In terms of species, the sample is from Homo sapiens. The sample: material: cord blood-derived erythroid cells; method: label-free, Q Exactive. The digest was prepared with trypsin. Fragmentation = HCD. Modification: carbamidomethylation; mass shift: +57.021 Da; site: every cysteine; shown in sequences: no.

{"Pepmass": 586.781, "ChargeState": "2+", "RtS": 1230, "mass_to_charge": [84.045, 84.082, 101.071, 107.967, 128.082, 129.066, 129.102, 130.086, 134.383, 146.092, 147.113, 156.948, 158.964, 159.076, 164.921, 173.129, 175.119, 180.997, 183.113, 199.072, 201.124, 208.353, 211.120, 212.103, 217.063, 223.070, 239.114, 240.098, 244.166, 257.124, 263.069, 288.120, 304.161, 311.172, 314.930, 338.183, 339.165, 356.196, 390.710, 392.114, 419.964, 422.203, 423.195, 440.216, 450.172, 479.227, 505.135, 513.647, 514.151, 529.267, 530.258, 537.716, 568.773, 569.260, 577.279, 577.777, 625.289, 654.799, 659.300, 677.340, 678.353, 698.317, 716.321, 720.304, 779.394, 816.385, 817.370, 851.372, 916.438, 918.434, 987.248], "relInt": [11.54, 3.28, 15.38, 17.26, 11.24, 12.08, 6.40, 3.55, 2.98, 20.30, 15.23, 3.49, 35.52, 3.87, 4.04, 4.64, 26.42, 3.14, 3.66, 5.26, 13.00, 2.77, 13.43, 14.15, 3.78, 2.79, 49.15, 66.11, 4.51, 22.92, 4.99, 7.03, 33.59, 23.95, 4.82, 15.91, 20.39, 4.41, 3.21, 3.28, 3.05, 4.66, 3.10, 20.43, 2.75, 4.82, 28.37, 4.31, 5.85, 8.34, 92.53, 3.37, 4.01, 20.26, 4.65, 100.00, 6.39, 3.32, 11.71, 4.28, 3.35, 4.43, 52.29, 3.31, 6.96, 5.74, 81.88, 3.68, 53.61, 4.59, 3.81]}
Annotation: {"84.045": "Imm-E-H2O", "101.071": "a1", "159.076": "internal-TG", "173.129": "internal-VT-CO", "175.119": "y1", "183.113": "internal-VT-H2O", "201.124": "internal-VT", "239.114": "b2-H2O", "240.098": "b2-NH3", "257.124": "b2", "288.120": "internal-TGE", "304.161": "y2", "338.183": "b3-H2O", "339.165": "b3-NH3", "356.196": "b3", "440.216": "b4-NH3", "530.258": "y4", "577.777": "p-H2O++", "625.289": "b6-H2O", "659.300": "y5", "698.317": "y6-H2O", "716.321": "y6", "817.370": "y7", "916.438": "y8"}
Matches:
#1 QQVTGEPQ(deam)ER - 0.99
Molecular formula: C47H77N15O20; Theoretical neutral mass: 1171.5469 Da; Explained intensity: 67%; From protein: Alpha-hemoglobin-stabilizing protein (AHSP, Q9NZD4); Position in protein: 54-63; Taxon: Homo sapiens; Residues the ladder does not order: P7-Q8